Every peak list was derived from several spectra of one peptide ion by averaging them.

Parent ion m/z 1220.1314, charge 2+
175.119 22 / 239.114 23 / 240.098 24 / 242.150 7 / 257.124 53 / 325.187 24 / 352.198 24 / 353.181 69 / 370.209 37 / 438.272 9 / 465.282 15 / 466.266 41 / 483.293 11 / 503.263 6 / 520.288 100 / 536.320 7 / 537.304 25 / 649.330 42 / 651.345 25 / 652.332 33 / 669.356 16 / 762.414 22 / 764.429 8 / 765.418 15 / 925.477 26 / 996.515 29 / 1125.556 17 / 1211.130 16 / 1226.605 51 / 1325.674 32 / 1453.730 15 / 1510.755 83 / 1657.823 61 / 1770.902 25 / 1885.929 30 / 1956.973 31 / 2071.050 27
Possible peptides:
* QQILADLFGQVTEAYIEPTFR | almost certain
Bonds covered: 17 of 20
From protein: Maltose O-acetyltransferase (maa, P77791)
Order not shown by the fragments: P18-F20
Ion assignments: 520.288 = y4, 1510.755 = y13, 353.181 = b3-NH3, 1657.823 = y14, 257.124 = b2, 1226.605 = y10, 649.330 = y5, 466.266 = b4-NH3, 370.209 = b3, 652.332 = b6-NH3, 1325.674 = y11, 1956.973 = y17, 1885.929 = y16, 996.515 = y8, 925.477 = y7, 537.304 = b5-NH3, 1770.902 = y15, 651.345 = b6-H2O, 240.098 = b2-NH3, 352.198 = b3-H2O, 239.114 = b2-H2O, 762.414 = y6, 175.119 = y1, 1125.556 = y9, 1211.130 = parent-H2O++, 669.356 = b6, 765.418 = b7-NH3, 465.282 = b4-H2O, 1453.730 = y12, 483.293 = b4, 764.429 = b7-H2O, 242.150 = internal QI, 536.320 = b5-H2O, 503.263 = y4-NH3

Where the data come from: Species: Escherichia coli. Fragmentation mode: HCD.